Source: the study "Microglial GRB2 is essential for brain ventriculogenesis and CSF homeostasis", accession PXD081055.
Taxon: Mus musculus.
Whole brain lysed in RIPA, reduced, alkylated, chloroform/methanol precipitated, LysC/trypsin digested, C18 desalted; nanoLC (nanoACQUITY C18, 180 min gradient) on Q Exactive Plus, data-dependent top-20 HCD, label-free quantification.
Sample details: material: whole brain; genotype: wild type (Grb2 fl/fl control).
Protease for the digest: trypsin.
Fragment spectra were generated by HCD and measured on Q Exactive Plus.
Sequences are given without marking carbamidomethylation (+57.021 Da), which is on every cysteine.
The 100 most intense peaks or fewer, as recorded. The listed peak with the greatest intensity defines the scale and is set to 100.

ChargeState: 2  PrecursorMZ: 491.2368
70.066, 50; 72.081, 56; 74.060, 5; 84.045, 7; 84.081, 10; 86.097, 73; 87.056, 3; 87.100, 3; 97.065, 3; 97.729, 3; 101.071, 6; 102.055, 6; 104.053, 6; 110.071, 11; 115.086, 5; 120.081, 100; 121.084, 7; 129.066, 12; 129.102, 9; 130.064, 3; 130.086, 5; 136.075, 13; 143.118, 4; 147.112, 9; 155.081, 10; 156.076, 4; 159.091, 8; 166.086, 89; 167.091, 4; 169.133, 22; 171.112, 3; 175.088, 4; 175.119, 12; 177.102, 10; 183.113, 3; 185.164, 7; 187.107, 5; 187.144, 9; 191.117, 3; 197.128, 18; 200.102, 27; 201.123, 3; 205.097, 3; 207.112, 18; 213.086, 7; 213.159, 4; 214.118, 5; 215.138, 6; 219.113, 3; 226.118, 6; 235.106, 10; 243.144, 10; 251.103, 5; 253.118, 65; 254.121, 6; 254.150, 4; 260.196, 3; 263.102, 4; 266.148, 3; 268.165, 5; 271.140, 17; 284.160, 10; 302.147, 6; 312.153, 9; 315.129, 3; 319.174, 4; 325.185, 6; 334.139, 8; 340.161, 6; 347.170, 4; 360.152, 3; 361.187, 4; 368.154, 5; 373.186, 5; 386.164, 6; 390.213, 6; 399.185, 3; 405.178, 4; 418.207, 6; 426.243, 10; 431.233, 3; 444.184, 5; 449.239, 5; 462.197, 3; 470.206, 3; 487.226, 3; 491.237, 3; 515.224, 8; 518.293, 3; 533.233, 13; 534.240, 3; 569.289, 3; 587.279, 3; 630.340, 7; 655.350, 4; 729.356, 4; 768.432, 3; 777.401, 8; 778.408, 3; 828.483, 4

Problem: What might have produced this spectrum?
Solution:
1) AGAAFDPVSF: 0.99

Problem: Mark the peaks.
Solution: 166.086 [y_1 +F], 253.118 [y_2 +S], 449.239 [y_4 +PV], 129.066 [b_2 +AG], 200.102 [b_3 +A], 271.140 [b_4 +A], 418.207 [b_5 +F], 533.233 [b_6 +D], 729.356 [b_8 +PV], 235.106 [y_2-H2O], 515.224 [b_6-H2O], 101.071 [a_2], 243.144 [a_4], 390.213 [a_5], 491.237 [precursor²⁺], 169.133 [int(PV-CO)], 187.107 [int(VS)], 191.117 [int(AF-CO)], 197.128 [int(PV)], 213.086 [int(DP)], 219.113 [int(AF)], 263.102 [int(FD)], 266.148 [int(PVS-H2O)], 284.160 [int(PVS)], 312.153 [int(DPV)], 334.139 [int(AFD)], 347.170 [int(GAAF)], 360.152 [int(FDP)], 399.185 [int(DPVS)], 405.178 [int(AAFD)], 70.066 [P immonium], 72.081 [V immonium], 120.081 [F immonium], 121.084 [F immonium+i], 167.091 [y_1+i], 254.121 [y_2+i], 534.240 [b_6+i]

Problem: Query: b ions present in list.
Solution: b2, b3, b4, b5, b6 and b8.

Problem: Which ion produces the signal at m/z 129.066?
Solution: At m/z 129.066 the ion is b_2, which denotes the first 2 residues (AG), charge 1+.

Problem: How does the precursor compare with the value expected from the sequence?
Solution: m/z calculated: 491.2374. Resulting error: -1.3 ppm.